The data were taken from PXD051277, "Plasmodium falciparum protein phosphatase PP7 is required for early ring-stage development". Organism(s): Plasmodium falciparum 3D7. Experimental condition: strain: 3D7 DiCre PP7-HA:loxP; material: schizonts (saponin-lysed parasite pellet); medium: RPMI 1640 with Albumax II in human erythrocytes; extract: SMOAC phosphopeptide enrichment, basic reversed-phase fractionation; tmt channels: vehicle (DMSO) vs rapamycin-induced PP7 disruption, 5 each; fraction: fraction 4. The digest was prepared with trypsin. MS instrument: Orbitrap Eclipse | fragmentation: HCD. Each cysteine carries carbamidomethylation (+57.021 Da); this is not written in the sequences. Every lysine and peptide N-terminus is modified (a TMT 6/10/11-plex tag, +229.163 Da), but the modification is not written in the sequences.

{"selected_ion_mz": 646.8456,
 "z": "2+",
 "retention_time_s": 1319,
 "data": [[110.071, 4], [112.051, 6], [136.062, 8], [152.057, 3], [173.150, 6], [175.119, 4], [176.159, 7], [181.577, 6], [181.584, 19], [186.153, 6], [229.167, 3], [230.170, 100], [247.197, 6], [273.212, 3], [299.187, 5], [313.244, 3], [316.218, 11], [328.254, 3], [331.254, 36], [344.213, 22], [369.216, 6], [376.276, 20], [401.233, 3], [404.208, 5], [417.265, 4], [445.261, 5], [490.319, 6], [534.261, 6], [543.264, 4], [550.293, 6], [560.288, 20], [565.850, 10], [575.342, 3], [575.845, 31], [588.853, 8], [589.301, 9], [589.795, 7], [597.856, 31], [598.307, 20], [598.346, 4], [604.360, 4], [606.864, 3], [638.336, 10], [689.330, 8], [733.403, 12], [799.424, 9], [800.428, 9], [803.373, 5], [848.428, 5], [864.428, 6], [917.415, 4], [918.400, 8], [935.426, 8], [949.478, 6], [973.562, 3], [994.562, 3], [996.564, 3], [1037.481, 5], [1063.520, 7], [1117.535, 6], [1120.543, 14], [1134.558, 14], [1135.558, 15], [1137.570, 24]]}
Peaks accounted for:
- cleaved tag, 230.170
- a1, 316.218
- b1, 344.213
- y1, 376.276
- a2, 417.265
- b2, 445.261
- y2, 490.319
- b3-17, 543.264
- b3, 560.288
- y3, 604.360
- p-17^2, 638.336
- b4, 689.330
- y4, 733.403
- b5, 803.373
- y5, 848.428
- b6, 917.415
- y6, 949.478
Possible peptides:
#1 NTDENNK [99%]
Modifications: only the fixed ones
Monoisotopic mass: 1291.6774 Da
Error: -0.6 ppm
Matched intensity: 37%
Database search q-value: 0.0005
Order not shown by the fragments: none